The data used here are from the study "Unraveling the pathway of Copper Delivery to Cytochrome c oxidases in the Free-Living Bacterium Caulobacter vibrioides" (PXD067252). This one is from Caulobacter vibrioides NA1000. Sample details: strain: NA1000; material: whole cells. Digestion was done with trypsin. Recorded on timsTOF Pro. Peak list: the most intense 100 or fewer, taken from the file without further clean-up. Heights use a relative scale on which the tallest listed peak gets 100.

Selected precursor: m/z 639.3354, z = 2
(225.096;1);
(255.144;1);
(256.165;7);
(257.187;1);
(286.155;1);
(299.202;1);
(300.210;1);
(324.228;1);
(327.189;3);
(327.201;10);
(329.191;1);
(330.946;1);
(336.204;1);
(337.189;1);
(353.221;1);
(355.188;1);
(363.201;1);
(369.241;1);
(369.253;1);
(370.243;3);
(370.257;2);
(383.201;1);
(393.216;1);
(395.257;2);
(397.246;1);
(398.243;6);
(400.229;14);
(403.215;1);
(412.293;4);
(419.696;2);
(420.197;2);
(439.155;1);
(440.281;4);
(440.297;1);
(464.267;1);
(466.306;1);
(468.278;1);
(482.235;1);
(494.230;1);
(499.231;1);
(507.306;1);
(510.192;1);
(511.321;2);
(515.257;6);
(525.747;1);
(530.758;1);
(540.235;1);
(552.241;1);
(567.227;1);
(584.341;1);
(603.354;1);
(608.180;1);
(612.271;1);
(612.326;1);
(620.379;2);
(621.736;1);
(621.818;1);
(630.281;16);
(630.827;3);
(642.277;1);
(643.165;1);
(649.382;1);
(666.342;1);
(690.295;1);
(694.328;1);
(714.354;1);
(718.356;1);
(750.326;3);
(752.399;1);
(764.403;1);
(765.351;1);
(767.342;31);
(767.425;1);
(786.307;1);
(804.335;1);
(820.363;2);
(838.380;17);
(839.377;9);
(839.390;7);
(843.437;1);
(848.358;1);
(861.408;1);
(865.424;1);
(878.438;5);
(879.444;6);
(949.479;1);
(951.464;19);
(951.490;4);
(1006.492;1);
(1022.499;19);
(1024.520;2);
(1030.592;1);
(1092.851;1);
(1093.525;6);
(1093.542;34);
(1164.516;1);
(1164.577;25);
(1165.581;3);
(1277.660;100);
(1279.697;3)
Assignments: 329.191 [y3 +GPR] | 400.229 [y4 +A] | 515.257 [y5 +D] | 630.281 [y6 +D] | 767.342 [y7 +H] | 838.380 [y8 +A] | 419.696 [y8++] | 951.464 [y9 +L] | 1022.499 [y10 +A] | 1093.542 [y11 +A] | 1164.577 [y12 +A] | 256.165 [b3 +IAA] | 327.201 [b4 +A] | 440.281 [b5 +L] | 511.321 [b6 +A] | 878.438 [b9 +HDD] | 949.479 [b10 +A] | 1006.492 [b11 +G] | 255.144 [y2-NH3] | 383.201 [y4-NH3] | 612.271 [y6-H2O] | 750.326 [y7-NH3] | 820.363 [y8-H2O] | 412.293 [a5] | 630.827 [p-NH3++] | 1277.660 [p] | 439.155 [int(AHDD)] | 420.197 [y8++ M+1] | 839.377 [y8 M+1] | 839.390 [y8 M+1] | 1165.581 [y12 M+1]
Candidates, best first:
#1 IAAALAHDDAGPR	secure, 99%
Theoretical neutral mass: 1276.6524 Da | Mass error: +3.0 ppm | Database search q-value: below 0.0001 | From protein: FtsZ-localized protein C (fzlC, A0A0H3C3S1) | Location: 310-322 | Residues the ladder does not order: P12-R13